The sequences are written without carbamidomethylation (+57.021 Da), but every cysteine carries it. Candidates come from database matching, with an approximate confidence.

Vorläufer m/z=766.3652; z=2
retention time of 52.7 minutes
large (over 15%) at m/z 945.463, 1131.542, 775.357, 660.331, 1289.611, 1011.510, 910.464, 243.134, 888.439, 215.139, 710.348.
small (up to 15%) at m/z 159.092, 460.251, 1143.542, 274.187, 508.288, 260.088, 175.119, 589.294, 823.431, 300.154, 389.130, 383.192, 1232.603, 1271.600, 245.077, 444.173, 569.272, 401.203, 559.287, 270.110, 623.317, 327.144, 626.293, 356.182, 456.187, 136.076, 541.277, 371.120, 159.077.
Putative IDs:
1. LEGTWGLDAEGEVR: 0.90
Modified residues: none
Monoisotopic mass: 1530.7314 Da
Share of listed intensity explained: 72%
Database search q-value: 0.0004
Protein match: Uncharacterized protein (SMACR_07351, A0A8S8ZNR5)
Taxon: Sordaria macrospora
Order not shown by the fragments: L1-E2, G11-E12
Identified fragments:
- 945.46: y9
- 1131.54: y10
- 775.36: y7
- 660.33: y6
- 1289.61: y12
- 243.13: b2
- 888.44: y8
- 215.14: a2
- 159.09: imm(W)
- 460.25: y4
- 274.19: y2
- 175.12: y1
- 589.29: y5
- 300.15: b3
- 383.19: b4-H2O
- 1271.60: y12-H2O
- 569.27: b5-H2O
- 401.20: b4
- 626.29: b6-H2O
- 159.08: GT internal

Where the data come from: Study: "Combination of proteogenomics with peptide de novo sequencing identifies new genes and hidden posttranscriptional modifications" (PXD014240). organism=Sordaria macrospora. Digestion of the proteins employed trypsin.